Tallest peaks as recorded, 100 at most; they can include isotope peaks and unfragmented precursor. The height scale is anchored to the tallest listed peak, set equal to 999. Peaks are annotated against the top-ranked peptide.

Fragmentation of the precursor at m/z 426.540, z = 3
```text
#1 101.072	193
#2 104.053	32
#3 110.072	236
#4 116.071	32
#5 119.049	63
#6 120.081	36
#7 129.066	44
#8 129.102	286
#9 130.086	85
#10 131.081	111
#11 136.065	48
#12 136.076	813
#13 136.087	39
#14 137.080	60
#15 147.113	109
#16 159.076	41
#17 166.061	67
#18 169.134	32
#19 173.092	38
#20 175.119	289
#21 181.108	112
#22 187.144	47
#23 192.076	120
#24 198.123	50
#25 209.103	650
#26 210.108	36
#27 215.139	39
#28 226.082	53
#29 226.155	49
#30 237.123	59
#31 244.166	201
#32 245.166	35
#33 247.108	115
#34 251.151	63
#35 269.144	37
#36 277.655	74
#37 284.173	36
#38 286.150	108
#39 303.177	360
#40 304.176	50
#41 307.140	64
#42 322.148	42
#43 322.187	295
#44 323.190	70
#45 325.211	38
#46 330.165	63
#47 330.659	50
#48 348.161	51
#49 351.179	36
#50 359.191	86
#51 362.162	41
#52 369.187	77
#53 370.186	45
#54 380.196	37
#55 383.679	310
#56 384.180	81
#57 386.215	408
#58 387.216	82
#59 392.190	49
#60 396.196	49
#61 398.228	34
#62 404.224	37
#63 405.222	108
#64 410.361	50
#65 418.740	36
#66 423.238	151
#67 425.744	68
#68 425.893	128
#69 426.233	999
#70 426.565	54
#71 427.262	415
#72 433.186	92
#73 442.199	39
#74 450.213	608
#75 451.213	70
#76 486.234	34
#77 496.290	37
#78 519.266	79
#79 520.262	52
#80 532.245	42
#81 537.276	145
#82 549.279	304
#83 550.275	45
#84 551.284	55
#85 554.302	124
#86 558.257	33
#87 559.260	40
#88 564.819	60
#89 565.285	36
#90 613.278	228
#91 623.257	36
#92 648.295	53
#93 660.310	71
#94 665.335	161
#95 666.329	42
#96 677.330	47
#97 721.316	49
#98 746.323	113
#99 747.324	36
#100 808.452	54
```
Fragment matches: {"101.07": "imm Q", "104.05": "imm M", "110.07": "imm H", "136.08": "imm Y", "137.08": "imm Y 13C", "175.12": "y(1)", "181.11": "a(2)", "187.14": "internal LT-CO", "209.10": "b(2)", "210.11": "b(2) 13C", "215.14": "internal LT", "251.15": "internal HL", "269.14": "b(5)(2+)", "286.15": "y(2)-NH3", "303.18": "y(2)", "304.18": "b(3)-H2O", "307.14": "y(4)(2+)", "322.19": "b(3)", "323.19": "b(3) 13C", "386.22": "y(3)-CH4SO", "387.22": "y(3)-CH4SO 13C", "405.22": "b(4)-H2O", "423.24": "b(4)", "433.19": "y(3)-NH3", "450.21": "y(3)", "451.21": "y(3) 13C", "519.27": "b(5)-H2O", "537.28": "b(5)", "549.28": "y(4)-CH4SO", "613.28": "y(4)", "665.34": "b(6)"}
Rank 1: AHLTNQYM(+15.99)QR
Match confidence: firm, 99%
Mods: oxidation on M8; Elemental formula: C53H84N18O17S; Calculated mass: 1276.5983 Da; Intensity explained: 51%

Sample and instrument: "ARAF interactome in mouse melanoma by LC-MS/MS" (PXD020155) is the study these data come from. The sample is from Mus musculus. Proteins were cut into peptides with trypsin. Tandem mass spectra were obtained on Q Exactive HF-X by means of HCD fragmentation.